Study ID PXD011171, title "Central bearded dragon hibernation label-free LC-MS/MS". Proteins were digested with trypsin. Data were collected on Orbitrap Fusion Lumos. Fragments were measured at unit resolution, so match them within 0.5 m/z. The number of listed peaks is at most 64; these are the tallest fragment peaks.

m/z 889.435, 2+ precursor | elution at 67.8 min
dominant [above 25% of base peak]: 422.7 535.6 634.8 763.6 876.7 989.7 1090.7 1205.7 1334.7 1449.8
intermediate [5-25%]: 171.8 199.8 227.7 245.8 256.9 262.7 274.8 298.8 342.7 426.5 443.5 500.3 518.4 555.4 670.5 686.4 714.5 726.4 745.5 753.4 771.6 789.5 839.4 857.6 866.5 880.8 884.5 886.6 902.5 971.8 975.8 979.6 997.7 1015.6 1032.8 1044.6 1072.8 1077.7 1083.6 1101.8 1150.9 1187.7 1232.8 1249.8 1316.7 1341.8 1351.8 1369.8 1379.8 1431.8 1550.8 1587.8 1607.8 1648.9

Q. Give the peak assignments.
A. 876.7 [y7], 763.6 [y6], 1205.7 [y10], 1090.7 [y9], 1449.8 [y12], 989.7 [y8], 1334.7 [y11], 634.8 [y5], 535.6 [y4], 1607.8 [y14], 1316.7 [y11-H2O], 884.5 [b9-H2O], 1187.7 [y10-H2O], 771.6 [b8-H2O], 1550.8 [y13], 745.5 [y6-H2O], 1072.8 [y9-H2O], 670.5 [b7-H2O], 555.4 [b6-H2O], 1431.8 [y12-H2O], 518.4 [y4-NH3], 997.7 [b10-H2O], 789.5 [b8], 880.8 [parent-H2O 2+], 902.5 [b9], 1015.6 [b10], 971.8 [y8-H2O]

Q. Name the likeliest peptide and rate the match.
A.
1. GLGTDEDTLIEVIC(cam)SR: confident

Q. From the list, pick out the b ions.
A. b8, b9 and b10.

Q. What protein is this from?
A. Annexin (ANXA2, A0ABM5EYN8), residues 120 to 135.

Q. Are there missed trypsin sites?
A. No missed cleavages.